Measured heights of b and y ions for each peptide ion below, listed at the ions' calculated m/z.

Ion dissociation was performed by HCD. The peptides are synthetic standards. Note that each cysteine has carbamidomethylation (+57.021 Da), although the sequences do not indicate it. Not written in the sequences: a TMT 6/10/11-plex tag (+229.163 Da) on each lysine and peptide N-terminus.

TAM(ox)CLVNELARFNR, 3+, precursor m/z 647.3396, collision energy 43
    175.119 (100) = y1
    289.162 (13) = y2
    296.669 (3) = y4 2+
    331.218 (39) = b1
    332.188 (4) = y5 2+
    388.730 (33) = y6 2+
    402.255 (60) = b2
    436.230 (33) = y3
    453.251 (7) = y7 2+
    510.273 (5) = y8 2+
    549.290 (23) = b3
    559.807 (4) = y9 2+
    592.331 (11) = y4
    616.349 (23) = y10 2+
    663.369 (3) = y5
    696.364 (6) = y11 2+
    709.321 (17) = b4
    776.453 (4) = y6
    822.405 (6) = b5
    1019.538 (4) = y8

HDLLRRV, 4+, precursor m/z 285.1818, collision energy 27
    118.086 (1) = y1
    184.118 (56) = b1 2+
    215.648 (3) = y3 2+
    241.632 (12) = b2 2+
    272.190 (28) = y4 2+
    274.187 (8) = y2
    288.847 (1) = b5 3+
    298.174 (3) = b3 2+
    328.732 (76) = y5 2+
    340.880 (1) = b6 3+
    367.229 (24) = b1
    386.245 (100) = y6 2+
    482.256 (19) = b2
    595.340 (3) = b3

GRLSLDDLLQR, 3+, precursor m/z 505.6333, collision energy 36
    175.119 (21) = y1
    222.150 (8) = b2 2+
    278.692 (1) = b3 2+
    303.178 (6) = y2
    322.208 (3) = b4 2+
    378.750 (1) = b5 2+
    416.262 (12) = y3
    436.264 (31) = b6 2+
    493.777 (100) = b7 2+
    529.346 (34) = y4
    550.319 (33) = b8 2+
    606.861 (19) = b9 2+
    644.373 (29) = y5
    670.890 (11) = b10 2+
    759.400 (23) = y6
    871.520 (1) = b6
    872.484 (7) = y7
    959.516 (6) = y8
    986.547 (6) = b7
    1072.600 (4) = y9
    1099.631 (5) = b8
    1212.715 (2) = b9

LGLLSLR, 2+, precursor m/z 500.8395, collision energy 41
    175.119 (100) = y1
    288.203 (10) = y2
    343.254 (19) = b1
    375.235 (8) = y3
    400.276 (36) = b2
    488.319 (8) = y4
    513.360 (94) = b3
    601.403 (5) = y5
    626.444 (61) = b4
    658.425 (39) = y6
    713.476 (57) = b5

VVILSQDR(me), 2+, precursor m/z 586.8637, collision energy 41
    189.135 (100) = y1
    304.162 (5) = y2
    329.239 (62) = b1
    428.307 (67) = b2
    432.220 (5) = y3
    519.252 (9) = y4
    541.391 (62) = b3
    632.336 (13) = y5
    654.475 (23) = b4
    741.507 (11) = b5
    745.420 (13) = y6
    844.489 (25) = y7
    869.566 (1) = b6
    984.593 (6) = b7

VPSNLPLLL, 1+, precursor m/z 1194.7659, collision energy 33
    245.186 (6) = y2
    329.239 (100) = b1
    426.291 (4) = b2
    455.323 (25) = y4
    513.323 (8) = b3
    568.407 (3) = y5
    627.366 (57) = b4
    740.450 (51) = b5
    837.503 (3) = b6
    866.535 (9) = y8
    950.587 (12) = b7
    1063.671 (9) = b8

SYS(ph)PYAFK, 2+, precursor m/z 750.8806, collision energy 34
    317.202 (48) = b1
    376.276 (75) = y1
    480.266 (24) = b2
    523.344 (43) = y2
    594.381 (31) = y3
    757.445 (12) = y4
    854.497 (100) = y5